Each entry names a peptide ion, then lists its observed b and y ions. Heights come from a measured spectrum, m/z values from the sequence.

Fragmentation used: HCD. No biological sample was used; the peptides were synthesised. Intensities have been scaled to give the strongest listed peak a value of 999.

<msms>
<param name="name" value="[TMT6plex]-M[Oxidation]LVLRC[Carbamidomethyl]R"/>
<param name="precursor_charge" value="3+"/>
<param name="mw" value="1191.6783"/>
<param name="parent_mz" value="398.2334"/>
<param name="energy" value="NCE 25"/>
<mz_values>168.078 175.119 246.129 302.671 335.150 352.205 408.747 429.775 490.290 509.791 589.358 604.335</mz_values>
<intensity_values>19 672 58 96 365 96 403 135 999 154 250 77</intensity_values>
<assignment>"y2 2+" "y1" "y3 2+" "y4 2+" "y2" "y5 2+" "y6 2+" "b5 2+" "b2" "b6 2+" "b3" "y4"</assignment>
</msms>

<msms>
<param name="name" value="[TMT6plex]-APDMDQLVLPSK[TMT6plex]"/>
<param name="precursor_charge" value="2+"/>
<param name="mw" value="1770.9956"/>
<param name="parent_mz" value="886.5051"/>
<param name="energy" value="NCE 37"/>
<mz_values>301.207 376.276 398.260 463.308 513.287 560.361 644.328 673.445 759.354 772.513 885.597 887.413 1000.497 1013.656 1099.566 1128.683 1212.650 1259.723 1471.803</mz_values>
<intensity_values>440 190 10 60 300 999 50 370 290 120 50 220 230 50 230 10 130 20 40</intensity_values>
<assignment>"b1" "y1" "b2" "y2" "b3" "y3" "b4" "y4" "b5" "y5" "y6" "b6" "b7" "y7" "b8" "y8" "b9" "y9" "y11"</assignment>
</msms>

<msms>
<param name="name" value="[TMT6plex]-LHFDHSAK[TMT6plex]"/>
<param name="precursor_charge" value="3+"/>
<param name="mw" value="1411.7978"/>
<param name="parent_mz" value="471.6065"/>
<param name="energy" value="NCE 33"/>
<mz_values>240.660 314.194 336.206 343.254 371.708 376.276 393.719 447.313 467.253 480.313 483.753 519.272 534.345 535.783 627.382 671.404 742.409 786.431</mz_values>
<intensity_values>60 10 360 220 390 649 90 679 70 350 210 50 999 60 120 120 609 60</intensity_values>
<assignment>"b2 2+" "b3 2+" "y4 2+" "b1" "b4 2+" "y1" "y5 2+" "y2" "y6 2+" "b2" "b6 2+" "b7 2+" "y3" "y7 2+" "b3" "y4" "b4" "y5"</assignment>
</msms>

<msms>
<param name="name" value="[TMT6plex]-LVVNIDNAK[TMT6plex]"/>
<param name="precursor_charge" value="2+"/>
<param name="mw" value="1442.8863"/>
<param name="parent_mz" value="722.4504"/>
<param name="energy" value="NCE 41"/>
<mz_values>343.254 376.276 442.323 447.313 541.391 561.356 655.434 676.383 768.518 789.467 883.545 903.510 997.588 1002.578 1068.625 1101.646</mz_values>
<intensity_values>999 310 749 180 300 380 370 170 60 90 160 140 60 120 30 70</intensity_values>
<assignment>"b1" "y1" "b2" "y2" "b3" "y3" "b4" "y4" "b5" "y5" "b6" "y6" "b7" "y7" "b8" "y8"</assignment>
</msms>

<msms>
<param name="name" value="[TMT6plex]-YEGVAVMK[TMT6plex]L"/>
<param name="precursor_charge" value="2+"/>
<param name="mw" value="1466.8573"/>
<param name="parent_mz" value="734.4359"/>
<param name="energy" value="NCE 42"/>
<mz_values>393.234 489.360 522.276 579.298 620.400 678.366 719.469 749.403 790.506 848.472 889.574 946.596 979.512 1075.638</mz_values>
<intensity_values>480 280 440 579 450 779 170 999 270 430 110 120 170 130</intensity_values>
<assignment>"b1" "y2" "b2" "b3" "y3" "b4" "y4" "b5" "y5" "b6" "y6" "y7" "b7" "y8"</assignment>
</msms>

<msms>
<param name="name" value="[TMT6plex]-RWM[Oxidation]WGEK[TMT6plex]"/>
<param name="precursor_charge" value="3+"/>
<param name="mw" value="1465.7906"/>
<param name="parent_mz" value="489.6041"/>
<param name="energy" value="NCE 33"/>
<mz_values>193.639 286.679 360.197 374.713 376.276 386.271 453.236 481.747 505.318 546.268 562.340 572.351 748.419</mz_values>
<intensity_values>80 60 100 30 500 80 30 40 370 60 999 30 230</intensity_values>
<assignment>"b1 2+" "b2 2+" "b3 2+" "y4 2+" "y1" "b1" "b4 2+" "b5 2+" "y2" "b6 2+" "y3" "b2" "y4"</assignment>
</msms>

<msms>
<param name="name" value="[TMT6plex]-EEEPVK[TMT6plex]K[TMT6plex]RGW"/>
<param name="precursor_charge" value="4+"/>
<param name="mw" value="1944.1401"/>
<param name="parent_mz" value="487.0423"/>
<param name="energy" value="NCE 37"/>
<mz_values>205.097 262.119 359.213 388.242 443.624 486.638 488.255 509.983 529.652 617.298 664.932 793.975 813.419</mz_values>
<intensity_values>50 60 230 20 949 210 729 110 250 999 140 100 40</intensity_values>
<assignment>"y1" "y2" "b1" "y4 2+" "y7 3+" "y8 3+" "b2" "b7 3+" "y9 3+" "b3" "y7 2+" "y9 2+" "b5"</assignment>
</msms>

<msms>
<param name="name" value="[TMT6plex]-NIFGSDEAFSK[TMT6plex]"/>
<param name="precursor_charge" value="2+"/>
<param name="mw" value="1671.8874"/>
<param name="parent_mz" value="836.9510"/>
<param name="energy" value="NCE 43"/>
<mz_values>344.213 376.276 457.297 463.308 604.366 610.376 661.387 681.413 748.419 810.456 863.446 925.483 992.489 1012.515 1063.526 1069.536 1216.605</mz_values>
<intensity_values>999 180 270 190 100 90 50 70 20 50 120 10 70 20 30 30 20</intensity_values>
<assignment>"b1" "y1" "b2" "y2" "b3" "y3" "b4" "y4" "b5" "y5" "b6" "y6" "b7" "y7" "b8" "y8" "y9"</assignment>
</msms>

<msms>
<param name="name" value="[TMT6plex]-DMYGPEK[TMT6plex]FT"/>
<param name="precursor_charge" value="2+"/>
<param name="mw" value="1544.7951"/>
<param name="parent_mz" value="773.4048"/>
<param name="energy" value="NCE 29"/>
<mz_values>120.066 345.197 476.238 624.392 639.301 640.341 696.322 713.876 850.487 907.509 922.418 1070.572 1201.612</mz_values>
<intensity_values>70 999 509 290 589 789 340 889 280 539 190 310 250</intensity_values>
<assignment>"y1" "b1" "b2" "y3" "b3" "b7 2+" "b4" "b8 2+" "y5" "y6" "b6" "y7" "y8"</assignment>
</msms>

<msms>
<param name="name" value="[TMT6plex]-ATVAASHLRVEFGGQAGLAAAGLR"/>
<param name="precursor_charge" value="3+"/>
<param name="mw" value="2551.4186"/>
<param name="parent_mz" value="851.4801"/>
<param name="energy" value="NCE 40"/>
<mz_values>175.119 301.207 402.255 416.262 434.248 487.299 501.323 558.336 568.841 572.361 643.398 682.896 728.441 730.430 756.430 784.941 799.478 813.452 867.489 877.481 913.000 941.510 984.559 998.052 1026.558 1033.571 1041.580 1069.089 1076.093 1126.617 1188.648 1189.661 1317.691 1416.759</mz_values>
<intensity_values>999 474 268 93 247 72 237 124 196 330 412 93 185 494 93 113 196 206 93 258 185 587 206 134 165 144 340 144 93 247 443 381 288 278</intensity_values>
<assignment>"y1" "b1" "b2" "y4" "b7 2+" "y5" "b3" "y6" "b9 2+" "b4" "b5" "b11 2+" "y8" "b6" "b12 2+" "b13 2+" "y9" "b14 2+" "b7" "b15 2+" "b16 2+" "b17 2+" "y11" "b18 2+" "y21 2+" "b19 2+" "y12" "b20 2+" "y22 2+" "y23 2+" "y13" "b23 2+" "y14" "y15"</assignment>
</msms>

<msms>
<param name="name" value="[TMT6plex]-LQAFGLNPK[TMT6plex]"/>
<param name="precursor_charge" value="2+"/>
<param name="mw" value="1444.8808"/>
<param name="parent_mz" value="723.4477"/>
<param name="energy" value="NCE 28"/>
<mz_values>343.254 376.276 471.313 473.328 542.350 552.324 587.371 689.418 700.456 746.440 757.477 859.524 904.545 973.567 975.582 1103.641</mz_values>
<intensity_values>480 120 340 999 310 20 270 300 110 170 360 230 210 440 190 200</intensity_values>
<assignment>"b1" "y1" "b2" "y2" "b3" "y8 2+" "y3" "b4" "y4" "b5" "y5" "b6" "y6" "b7" "y7" "y8"</assignment>
</msms>

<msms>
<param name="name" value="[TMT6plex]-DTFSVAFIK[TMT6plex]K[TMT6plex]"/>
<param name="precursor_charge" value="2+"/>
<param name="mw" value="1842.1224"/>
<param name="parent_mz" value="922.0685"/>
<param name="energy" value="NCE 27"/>
<mz_values>345.197 376.276 446.245 532.865 593.313 680.345 699.450 733.534 734.434 749.974 779.414 846.618 850.451 993.686 997.519 1064.723 1110.603 1163.792 1250.824 1397.892 1467.861 1498.940</mz_values>
<intensity_values>330 619 200 140 330 180 110 370 340 999 470 230 390 320 220 470 190 190 230 110 170 150</intensity_values>
<assignment>"b1" "y1" "b2" "y5 2+" "b3" "b4" "y8 2+" "y2" "b9 2+" "y9 2+" "b5" "y3" "b6" "y4" "b7" "y5" "b8" "y6" "y7" "y8" "b9" "y9"</assignment>
</msms>

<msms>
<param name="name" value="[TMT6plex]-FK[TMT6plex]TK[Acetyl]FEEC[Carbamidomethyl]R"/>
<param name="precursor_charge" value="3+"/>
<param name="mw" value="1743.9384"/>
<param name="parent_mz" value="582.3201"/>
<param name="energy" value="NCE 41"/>
<mz_values>175.119 335.150 367.752 377.239 418.276 464.192 503.328 576.863 593.235 641.384 684.861 705.905 734.497 740.303 785.921 835.544 910.409 1011.456</mz_values>
<intensity_values>649 999 100 200 110 210 330 130 70 130 40 60 10 120 50 20 60 70</intensity_values>
<assignment>"y1" "y2" "b2 2+" "b1" "b3 2+" "y3" "b4 2+" "b5 2+" "y4" "b6 2+" "y8 2+" "b7 2+" "b2" "y5" "b8 2+" "b3" "y6" "y7"</assignment>
</msms>

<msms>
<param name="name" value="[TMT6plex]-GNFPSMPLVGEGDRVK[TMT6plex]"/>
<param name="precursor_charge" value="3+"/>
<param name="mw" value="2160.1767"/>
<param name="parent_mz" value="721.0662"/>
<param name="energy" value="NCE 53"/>
<mz_values>287.192 316.226 376.276 401.235 475.344 548.303 601.359 631.445 645.356 732.388 803.494 863.428 989.558 1088.626 1298.763</mz_values>
<intensity_values>529 40 430 999 160 609 20 80 60 250 30 50 20 10 10</intensity_values>
<assignment>"b1" "y3 2+" "y1" "b2" "y2" "b3" "y9 2+" "y3" "b4" "b5" "y5" "b6" "y7" "y8" "y10"</assignment>
</msms>